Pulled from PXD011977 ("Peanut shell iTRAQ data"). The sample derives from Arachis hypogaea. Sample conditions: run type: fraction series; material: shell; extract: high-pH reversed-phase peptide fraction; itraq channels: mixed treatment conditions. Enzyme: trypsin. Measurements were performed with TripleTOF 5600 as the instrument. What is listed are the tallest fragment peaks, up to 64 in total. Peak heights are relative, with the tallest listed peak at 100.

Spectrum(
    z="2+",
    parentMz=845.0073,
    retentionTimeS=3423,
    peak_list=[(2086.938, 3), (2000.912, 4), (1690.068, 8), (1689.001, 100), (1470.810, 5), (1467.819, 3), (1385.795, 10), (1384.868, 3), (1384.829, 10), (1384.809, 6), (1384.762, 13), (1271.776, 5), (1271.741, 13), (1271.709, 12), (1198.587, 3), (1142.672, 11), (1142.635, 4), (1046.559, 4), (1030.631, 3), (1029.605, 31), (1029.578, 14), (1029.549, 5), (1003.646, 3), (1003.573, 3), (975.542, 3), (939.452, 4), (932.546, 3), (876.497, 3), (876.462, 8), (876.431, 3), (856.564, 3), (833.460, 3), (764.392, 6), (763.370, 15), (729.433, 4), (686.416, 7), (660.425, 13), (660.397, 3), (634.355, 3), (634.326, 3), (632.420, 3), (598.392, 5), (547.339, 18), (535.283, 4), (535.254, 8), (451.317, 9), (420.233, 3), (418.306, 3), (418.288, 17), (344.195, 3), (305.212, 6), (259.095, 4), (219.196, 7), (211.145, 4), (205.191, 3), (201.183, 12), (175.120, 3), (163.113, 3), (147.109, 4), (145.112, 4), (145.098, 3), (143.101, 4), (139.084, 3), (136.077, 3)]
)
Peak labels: 175.120 is y1 +R, 833.460 is y7, 932.546 is y8 +V, 1029.578 is y9 +P, 1142.672 is y10 +L, 1271.709 is y11 +E, 547.339 is b2 +[+304.2054]-LE, 660.425 is b3 +L, 632.420 is a3, 1689.001 is parent, 305.212 is tag ion
Shortlist:
- [+304.2054]-LELPVFPLIMGR [high, 99%]
Chemical formula: C73[13C]7H133N18[15N]O18S; Precursor mass error: -0.1 ppm; Intensity explained: 38%; Neutral mass: 1688.000 Da; Order taken from the database: F6-G11